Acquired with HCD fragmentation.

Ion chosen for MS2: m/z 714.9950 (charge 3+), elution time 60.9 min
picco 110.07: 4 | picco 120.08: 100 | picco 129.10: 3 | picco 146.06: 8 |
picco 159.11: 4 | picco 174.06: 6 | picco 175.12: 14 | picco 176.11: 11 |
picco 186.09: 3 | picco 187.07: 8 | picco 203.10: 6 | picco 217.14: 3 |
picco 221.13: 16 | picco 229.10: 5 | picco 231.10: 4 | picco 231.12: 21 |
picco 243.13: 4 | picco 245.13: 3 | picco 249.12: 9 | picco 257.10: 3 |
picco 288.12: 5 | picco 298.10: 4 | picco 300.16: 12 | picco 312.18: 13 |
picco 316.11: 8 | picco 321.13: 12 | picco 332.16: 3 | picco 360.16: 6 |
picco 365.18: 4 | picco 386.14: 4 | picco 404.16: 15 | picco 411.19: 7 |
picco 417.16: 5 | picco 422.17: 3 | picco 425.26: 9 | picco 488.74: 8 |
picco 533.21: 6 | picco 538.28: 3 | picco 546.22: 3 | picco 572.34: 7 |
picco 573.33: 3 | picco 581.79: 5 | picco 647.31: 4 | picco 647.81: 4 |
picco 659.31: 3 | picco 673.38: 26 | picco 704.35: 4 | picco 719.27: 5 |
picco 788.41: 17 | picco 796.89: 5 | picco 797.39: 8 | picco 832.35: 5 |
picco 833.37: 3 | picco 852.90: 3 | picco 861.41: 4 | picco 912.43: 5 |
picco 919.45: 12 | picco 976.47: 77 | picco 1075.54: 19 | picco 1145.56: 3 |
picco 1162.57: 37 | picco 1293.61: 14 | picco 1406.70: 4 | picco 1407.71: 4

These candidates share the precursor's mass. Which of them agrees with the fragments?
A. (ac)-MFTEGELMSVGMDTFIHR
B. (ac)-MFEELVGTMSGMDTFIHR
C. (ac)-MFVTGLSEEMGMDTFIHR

Select A ((ac)-MFTEGELMSVGMDTFIHR). Matched b and y ions: 21 for A, 11 for B and 11 for C.

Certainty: near certain, 99%
Peak annotations: 175.12 (y1); 312.18 (y2); 425.26 (y3); 572.34 (y4); 673.38 (y5); 788.41 (y6); 919.45 (y7); 976.47 (y8); 488.74 (y8++); 1075.54 (y9); 538.28 (y9++); 1162.57 (y10); 581.79 (y10++); 1293.61 (y11); 647.31 (y11++); 1406.70 (y12); 796.89 (y14++); 861.41 (y15++); 174.06 (b1); 321.13 (b2); 422.17 (b3); 404.16 (b3-H2O); 533.21 (b4-H2O); 719.27 (b6-H2O); 832.35 (b7-H2O); 146.06 (a1); 187.07 (internal-EG); 203.10 (internal-TE-CO); 217.14 (internal-LM-CO); 221.13 (internal-FT-CO); 231.10 (internal-TE); 231.12 (internal-FT-H2O); 243.13 (internal-EL); 245.13 (internal-LM); 249.12 (internal-FT); 288.12 (internal-TEG); 298.10 (internal-EGE-H2O); 300.16 (internal-GEL); 316.11 (internal-EGE); 332.16 (internal-LMS); 417.16 (internal-TEGE); 110.07 (imm. H); 120.08 (imm. F); 647.81 (y11++ isotope); 797.39 (y14++ isotope); 1407.71 (y12 isotope)